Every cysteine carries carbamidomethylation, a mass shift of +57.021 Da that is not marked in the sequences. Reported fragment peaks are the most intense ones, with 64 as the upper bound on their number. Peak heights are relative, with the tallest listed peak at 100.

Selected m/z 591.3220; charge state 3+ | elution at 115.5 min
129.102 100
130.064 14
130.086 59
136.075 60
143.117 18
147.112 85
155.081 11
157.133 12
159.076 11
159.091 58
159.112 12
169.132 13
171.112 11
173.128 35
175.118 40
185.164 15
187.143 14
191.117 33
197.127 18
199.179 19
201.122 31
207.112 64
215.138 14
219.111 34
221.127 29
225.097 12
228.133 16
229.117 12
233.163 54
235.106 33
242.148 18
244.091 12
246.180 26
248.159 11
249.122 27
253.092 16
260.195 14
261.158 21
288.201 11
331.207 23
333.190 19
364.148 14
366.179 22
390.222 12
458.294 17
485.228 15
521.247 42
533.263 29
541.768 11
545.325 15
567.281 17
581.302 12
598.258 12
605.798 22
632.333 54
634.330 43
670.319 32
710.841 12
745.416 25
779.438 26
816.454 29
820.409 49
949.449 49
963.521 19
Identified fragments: 147.112 = y1+; 248.159 = y2+; 458.294 = y4+; 545.325 = y5+; 779.438 = y7+; 390.222 = y7++; 632.333 = y11++; 261.158 = b2+; 129.102 = y1-H2O+; 130.086 = y1-NH3+; 567.281 = y10-NH3++; 605.798 = b10-NH3++; 233.163 = a2+
Best match: LFTFLQQDPHSPLTK, probability 90%
Chemical formula: C83H126N20O23; Precursor error: +7.7 ppm; Cleavages seen: 7 of 14; From protein: Enhancer of mRNA-decapping protein 4 (EDC4, A0A671V9L7); Location: 1364-1378; Species: Sparus aurata; Stretches of unproven order: L1-F2, T3-F4, L5-D8, P9-H10, P12-L13
Likely co-fragmented peptide: SFEWLSQMR (2+, m/z 592.28): 175.118 = y1+; 235.106 = b2+; 364.148 = b3+; 521.247 = y4+; 634.330 = y5+; 820.409 = y6+; 949.449 = y7+

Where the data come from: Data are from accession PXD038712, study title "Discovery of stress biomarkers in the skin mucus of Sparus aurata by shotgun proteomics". This one is from Sparus aurata. Proteins were proteolysed with trypsin. These spectra were measured on Q Exactive.